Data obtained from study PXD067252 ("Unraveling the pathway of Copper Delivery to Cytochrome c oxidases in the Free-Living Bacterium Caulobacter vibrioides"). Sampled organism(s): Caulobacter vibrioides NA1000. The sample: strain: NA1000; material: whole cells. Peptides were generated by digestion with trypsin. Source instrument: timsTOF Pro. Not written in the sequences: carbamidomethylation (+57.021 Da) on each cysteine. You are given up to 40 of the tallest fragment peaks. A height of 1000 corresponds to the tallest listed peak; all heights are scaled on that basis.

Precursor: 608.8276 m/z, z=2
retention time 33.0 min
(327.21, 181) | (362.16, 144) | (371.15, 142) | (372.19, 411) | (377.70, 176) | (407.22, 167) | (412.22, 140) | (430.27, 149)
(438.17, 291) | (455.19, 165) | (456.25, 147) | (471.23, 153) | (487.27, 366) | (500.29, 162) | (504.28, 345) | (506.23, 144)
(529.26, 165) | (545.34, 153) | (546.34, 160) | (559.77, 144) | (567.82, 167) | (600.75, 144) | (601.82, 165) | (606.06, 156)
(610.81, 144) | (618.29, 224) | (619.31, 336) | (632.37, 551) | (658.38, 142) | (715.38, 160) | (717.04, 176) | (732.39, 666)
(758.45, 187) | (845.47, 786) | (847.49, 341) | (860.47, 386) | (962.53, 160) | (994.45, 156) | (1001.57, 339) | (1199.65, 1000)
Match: NTGVIIDVTER
Estimated probability: 0.99
Other candidates: n/a
Modified residues: none | Mass error: -4.3 ppm | Matched intensity: 28% | Protein match: histidine kinase (CCNA_00879, A0A0H3C6I8) | Organism: Caulobacter vibrioides | Neutral mass: 1215.641 Da
Explained peaks: {"372.19": "b4", "504.28": "y4", "619.31": "y5", "732.39": "y6", "845.47": "y7", "1001.57": "y9"}